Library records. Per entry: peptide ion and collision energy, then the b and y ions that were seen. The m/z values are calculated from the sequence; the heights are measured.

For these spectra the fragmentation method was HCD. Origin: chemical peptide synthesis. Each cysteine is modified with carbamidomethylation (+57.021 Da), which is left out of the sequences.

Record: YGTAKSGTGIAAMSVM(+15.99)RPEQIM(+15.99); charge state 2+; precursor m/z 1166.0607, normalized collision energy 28
```
322.140 / 0.386 "b3"
393.177 / 0.486 "b4"
521.272 / 0.331 "b5"
608.304 / 0.729 "b6"
633.291 / 0.487 "y5"
766.373 / 0.353 "b8"
789.392 / 0.287 "y6"
936.479 / 0.554 "b10"
969.976 / 0.515 "y18 2+"
1026.996 / 0.561 "b20 2+"
1083.538 / 1.000 "b21 2+"
1084.529 / 0.239 "y21 2+"
1395.643 / 0.329 "y12"
1810.850 / 0.312 "y17"
```

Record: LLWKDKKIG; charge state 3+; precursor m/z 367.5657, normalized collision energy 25
```
189.123 / 0.053 "y2"
223.160 / 0.010 "y4 2+"
227.175 / 0.062 "b2"
271.178 / 0.001 "b4 2+"
280.674 / 0.008 "y5 2+"
317.218 / 0.030 "y3"
328.692 / 0.001 "b5 2+"
344.721 / 0.052 "y6 2+"
392.739 / 0.002 "b6 2+"
413.255 / 0.001 "b3"
437.761 / 1.000 "y7 2+"
445.313 / 0.042 "y4"
456.787 / 0.103 "b7 2+"
494.303 / 0.757 "y8 2+"
513.329 / 0.002 "b8 2+"
560.340 / 0.077 "y5"
656.377 / 0.004 "b5"
688.435 / 0.108 "y6"
874.515 / 0.012 "y7"
912.567 / 0.001 "b7"
```

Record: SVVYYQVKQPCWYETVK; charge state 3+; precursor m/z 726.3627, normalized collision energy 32
```
147.113 / 0.149 "y1"
187.108 / 0.926 "b2"
246.181 / 0.067 "y2"
286.176 / 0.453 "b3"
347.229 / 0.105 "y3"
449.239 / 0.090 "b4"
476.271 / 0.104 "y4"
541.752 / 0.127 "y8 2+"
612.303 / 0.016 "b5"
639.335 / 0.137 "y5"
669.829 / 0.120 "y10 2+"
719.363 / 0.104 "y11 2+"
740.361 / 0.019 "b6"
783.393 / 0.153 "y12 2+"
825.414 / 0.128 "y6"
839.430 / 0.017 "b7"
864.924 / 0.454 "y13 2+"
946.456 / 0.308 "y14 2+"
985.445 / 0.084 "y7"
995.990 / 0.280 "y15 2+"
1082.498 / 1.000 "y8"
1095.583 / 0.068 "b9"
1210.556 / 0.172 "y9"
1338.651 / 0.228 "y10"
1437.719 / 0.072 "y11"
```

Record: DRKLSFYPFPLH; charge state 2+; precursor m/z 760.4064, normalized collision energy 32
```
156.077 / 1.000 "y1"
269.161 / 0.072 "y2"
366.214 / 0.276 "y3"
504.269 / 0.040 "b8 2+"
577.803 / 0.041 "b9 2+"
610.335 / 0.059 "y5"
626.330 / 0.034 "b10 2+"
702.893 / 0.047 "y11 2+"
910.478 / 0.095 "b7"
1007.531 / 0.057 "b8"
1154.599 / 0.157 "b9"
1364.736 / 0.087 "b11"
```

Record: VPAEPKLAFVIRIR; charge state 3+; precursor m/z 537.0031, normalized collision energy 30
```
175.119 / 0.066 "y1"
197.128 / 0.097 "b2"
268.166 / 0.042 "b3"
288.203 / 0.007 "y2"
397.208 / 0.097 "b4"
437.785 / 0.012 "y7 2+"
444.304 / 0.006 "y3"
477.276 / 0.004 "b9 2+"
494.327 / 0.031 "y8 2+"
557.388 / 0.011 "y4"
558.374 / 0.039 "y9 2+"
606.901 / 1.000 "y10 2+"
661.403 / 0.007 "b12 2+"
671.422 / 0.226 "y11 2+"
706.940 / 0.715 "y12 2+"
717.945 / 0.007 "b13 2+"
755.467 / 0.474 "y13 2+"
803.525 / 0.005 "y6"
874.562 / 0.010 "y7"
```

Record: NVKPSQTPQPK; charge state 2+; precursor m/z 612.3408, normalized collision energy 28
```
214.119 / 0.146 "b2"
244.166 / 0.238 "y2"
342.214 / 0.031 "b3"
469.277 / 0.036 "y4"
505.785 / 0.328 "y9 2+"
555.319 / 0.031 "y10 2+"
882.468 / 1.000 "y8"
980.516 / 0.137 "b9"
1010.563 / 0.114 "y9"
```

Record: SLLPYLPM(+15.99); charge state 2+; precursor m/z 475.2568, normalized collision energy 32
```
166.053 / 0.214 "y1"
201.123 / 0.282 "b2"
263.106 / 1.000 "y2"
376.190 / 0.097 "y3"
574.324 / 0.051 "b5"
636.306 / 0.109 "y5"
```